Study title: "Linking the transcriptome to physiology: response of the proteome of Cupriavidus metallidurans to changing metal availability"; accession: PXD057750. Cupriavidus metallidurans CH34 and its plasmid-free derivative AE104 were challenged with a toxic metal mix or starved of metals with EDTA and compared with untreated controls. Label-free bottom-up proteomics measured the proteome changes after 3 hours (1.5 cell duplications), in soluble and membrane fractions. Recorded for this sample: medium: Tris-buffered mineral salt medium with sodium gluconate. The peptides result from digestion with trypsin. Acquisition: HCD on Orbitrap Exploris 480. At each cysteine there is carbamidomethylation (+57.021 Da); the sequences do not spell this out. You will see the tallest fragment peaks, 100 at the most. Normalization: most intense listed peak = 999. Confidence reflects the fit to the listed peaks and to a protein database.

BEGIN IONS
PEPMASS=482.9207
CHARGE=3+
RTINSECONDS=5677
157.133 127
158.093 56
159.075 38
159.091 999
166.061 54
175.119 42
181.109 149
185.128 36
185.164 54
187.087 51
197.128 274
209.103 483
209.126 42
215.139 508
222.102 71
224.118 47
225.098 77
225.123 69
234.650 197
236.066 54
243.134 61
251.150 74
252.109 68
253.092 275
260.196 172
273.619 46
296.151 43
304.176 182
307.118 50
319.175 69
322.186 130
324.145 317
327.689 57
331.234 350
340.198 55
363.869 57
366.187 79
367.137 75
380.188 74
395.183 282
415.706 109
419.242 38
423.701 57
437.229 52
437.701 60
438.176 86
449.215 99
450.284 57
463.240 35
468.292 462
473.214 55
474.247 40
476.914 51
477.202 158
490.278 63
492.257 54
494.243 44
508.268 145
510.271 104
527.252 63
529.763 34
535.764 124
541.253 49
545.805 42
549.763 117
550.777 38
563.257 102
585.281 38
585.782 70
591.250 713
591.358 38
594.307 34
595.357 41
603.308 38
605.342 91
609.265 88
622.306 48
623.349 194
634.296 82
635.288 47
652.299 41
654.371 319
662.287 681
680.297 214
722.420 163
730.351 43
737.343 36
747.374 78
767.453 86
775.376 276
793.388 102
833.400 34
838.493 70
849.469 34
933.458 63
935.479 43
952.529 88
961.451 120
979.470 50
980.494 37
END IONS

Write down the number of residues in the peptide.
It contains 12 residues.

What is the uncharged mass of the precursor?
A neutral mass of 1445.740 Da follows from (m/z − 1.00728) × 3.

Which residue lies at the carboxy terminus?
K = lysine.

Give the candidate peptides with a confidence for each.
ELDHNALWHALK
Posterior probability: 99%
Alternatives: nothing close

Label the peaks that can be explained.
{"159.091": "immonium W", "591.250": "b5-H2O", "662.287": "b6-H2O", "215.139": "a2", "209.103": "HA internal", "468.292": "y4", "331.234": "y3", "654.371": "y5", "324.145": "WH internal", "395.183": "WHA internal", "775.376": "b7-H2O", "253.092": "DH internal", "680.297": "b6", "234.650": "y4^2+", "260.196": "y2", "477.202": "b4-H2O", "181.109": "HA-CO internal", "508.268": "ALWH internal", "322.186": "HAL internal", "157.133": "AL-CO internal", "961.451": "b8-H2O", "549.763": "b9-H2O^2+", "793.388": "b7", "952.529": "y8", "609.265": "b5", "767.453": "y6", "438.176": "DHNA internal", "225.098": "DH-CO internal", "367.137": "DHN internal", "838.493": "y7", "225.123": "b2-H2O", "319.175": "y5-NH3^2+", "252.109": "HN internal", "243.134": "b2", "450.284": "y4-H2O", "327.689": "y5^2+", "363.869": "y9^3+", "437.229": "LWH internal", "476.914": "prec-H2O^3+", "979.470": "b8", "296.151": "WH-CO internal", "585.281": "b10-H2O^2+", "185.128": "AL internal", "594.307": "y10-NH3^2+"}